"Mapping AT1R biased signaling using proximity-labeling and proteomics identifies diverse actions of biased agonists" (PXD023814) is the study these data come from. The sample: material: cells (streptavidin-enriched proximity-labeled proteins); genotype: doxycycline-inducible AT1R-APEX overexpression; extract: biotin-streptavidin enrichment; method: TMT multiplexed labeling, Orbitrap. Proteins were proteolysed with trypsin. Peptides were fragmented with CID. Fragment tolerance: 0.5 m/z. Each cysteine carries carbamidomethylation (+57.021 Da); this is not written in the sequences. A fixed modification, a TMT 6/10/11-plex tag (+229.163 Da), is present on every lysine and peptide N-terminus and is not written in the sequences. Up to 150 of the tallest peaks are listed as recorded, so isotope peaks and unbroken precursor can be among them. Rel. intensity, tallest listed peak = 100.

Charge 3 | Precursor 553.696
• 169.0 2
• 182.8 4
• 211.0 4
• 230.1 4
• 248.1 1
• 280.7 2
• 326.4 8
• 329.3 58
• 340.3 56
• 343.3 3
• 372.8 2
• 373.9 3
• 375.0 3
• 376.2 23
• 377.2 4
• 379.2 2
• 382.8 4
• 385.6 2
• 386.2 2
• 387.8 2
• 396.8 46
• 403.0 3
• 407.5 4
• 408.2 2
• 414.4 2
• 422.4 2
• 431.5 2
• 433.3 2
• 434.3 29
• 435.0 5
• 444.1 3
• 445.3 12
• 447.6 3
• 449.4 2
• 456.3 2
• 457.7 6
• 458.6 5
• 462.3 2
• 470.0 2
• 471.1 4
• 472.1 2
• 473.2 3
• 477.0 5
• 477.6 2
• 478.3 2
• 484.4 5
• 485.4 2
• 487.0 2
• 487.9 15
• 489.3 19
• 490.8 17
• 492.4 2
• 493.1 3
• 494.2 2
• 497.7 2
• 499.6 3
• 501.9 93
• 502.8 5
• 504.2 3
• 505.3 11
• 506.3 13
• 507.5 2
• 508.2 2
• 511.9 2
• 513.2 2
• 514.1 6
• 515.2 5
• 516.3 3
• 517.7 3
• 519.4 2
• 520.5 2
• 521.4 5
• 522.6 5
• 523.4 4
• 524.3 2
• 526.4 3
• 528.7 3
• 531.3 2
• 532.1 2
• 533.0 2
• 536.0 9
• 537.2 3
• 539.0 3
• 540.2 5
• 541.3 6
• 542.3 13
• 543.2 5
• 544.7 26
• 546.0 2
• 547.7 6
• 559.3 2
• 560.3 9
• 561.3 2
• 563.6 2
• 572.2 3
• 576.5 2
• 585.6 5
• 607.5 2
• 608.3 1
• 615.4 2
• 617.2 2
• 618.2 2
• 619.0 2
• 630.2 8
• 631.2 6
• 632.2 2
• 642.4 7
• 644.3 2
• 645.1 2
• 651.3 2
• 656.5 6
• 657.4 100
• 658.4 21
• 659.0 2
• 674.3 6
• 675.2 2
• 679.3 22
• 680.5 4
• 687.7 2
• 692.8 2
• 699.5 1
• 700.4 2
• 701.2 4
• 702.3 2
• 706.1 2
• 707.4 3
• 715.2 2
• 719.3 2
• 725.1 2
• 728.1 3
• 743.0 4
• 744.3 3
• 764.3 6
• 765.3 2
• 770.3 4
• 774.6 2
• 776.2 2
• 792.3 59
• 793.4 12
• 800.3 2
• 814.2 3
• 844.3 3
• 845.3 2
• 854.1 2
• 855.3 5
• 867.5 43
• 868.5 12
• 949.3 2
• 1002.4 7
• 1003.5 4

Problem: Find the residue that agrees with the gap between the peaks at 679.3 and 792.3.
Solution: The spacing comes out at 113.0. That corresponds to leucine or isoleucine (L/I), residue mass 113.1.

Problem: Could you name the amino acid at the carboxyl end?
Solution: Lysine, K.

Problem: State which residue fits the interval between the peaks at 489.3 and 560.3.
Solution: Peak-to-peak difference 71.0; matches alanine (A), residue mass 71.0.

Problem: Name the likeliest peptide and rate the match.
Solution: QLAHLPLPALK (98%)

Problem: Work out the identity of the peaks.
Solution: y4 (657.4); b7^2 (501.9); b5 (792.3); y4^2 (329.3); b4^2 (340.3); b5^2 (396.8); y6 (867.5); y6^2 (434.3); y1 (376.2); b4 (679.3); y4 13C (658.4); y2 (489.3); y7^2 (490.8); b3 (542.3); b6^2 (445.3); y6 13C (868.5); b5 13C (793.4); y3 (560.3); b3 13C (543.2); y1 13C (377.2); b4 13C (680.5); y3 13C (561.3)